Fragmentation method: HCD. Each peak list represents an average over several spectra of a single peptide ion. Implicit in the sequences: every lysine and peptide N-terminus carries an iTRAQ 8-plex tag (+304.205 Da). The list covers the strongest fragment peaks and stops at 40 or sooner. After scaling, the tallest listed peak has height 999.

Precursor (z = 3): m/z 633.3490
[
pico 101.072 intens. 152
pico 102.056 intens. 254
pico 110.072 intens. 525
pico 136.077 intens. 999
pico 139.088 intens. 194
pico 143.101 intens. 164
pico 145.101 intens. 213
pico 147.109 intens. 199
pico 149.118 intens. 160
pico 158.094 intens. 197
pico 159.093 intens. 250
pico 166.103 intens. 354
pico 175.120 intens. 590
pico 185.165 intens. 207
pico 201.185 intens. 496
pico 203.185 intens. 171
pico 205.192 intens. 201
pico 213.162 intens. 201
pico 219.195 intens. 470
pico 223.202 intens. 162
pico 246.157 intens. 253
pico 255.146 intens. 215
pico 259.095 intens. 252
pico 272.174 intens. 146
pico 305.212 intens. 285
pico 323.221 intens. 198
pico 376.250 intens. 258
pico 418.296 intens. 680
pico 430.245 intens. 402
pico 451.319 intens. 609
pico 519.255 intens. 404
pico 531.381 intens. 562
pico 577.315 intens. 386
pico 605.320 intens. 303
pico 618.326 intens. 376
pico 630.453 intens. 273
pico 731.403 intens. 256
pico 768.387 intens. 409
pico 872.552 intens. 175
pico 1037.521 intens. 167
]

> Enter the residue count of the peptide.
14 residues long.

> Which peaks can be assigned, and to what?
imm Y at 136.077, b1 at 418.296, y1 at 175.120, b2 at 531.381, y4 at 430.245, y5 at 577.315, intact tag at 305.212, b3 at 630.453, imm E at 102.056, y2-NH3 at 255.146, y1-NH3 at 158.094, y2 at 272.174

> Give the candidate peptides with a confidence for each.
* LIVYDEGNLFSAPR [0.99]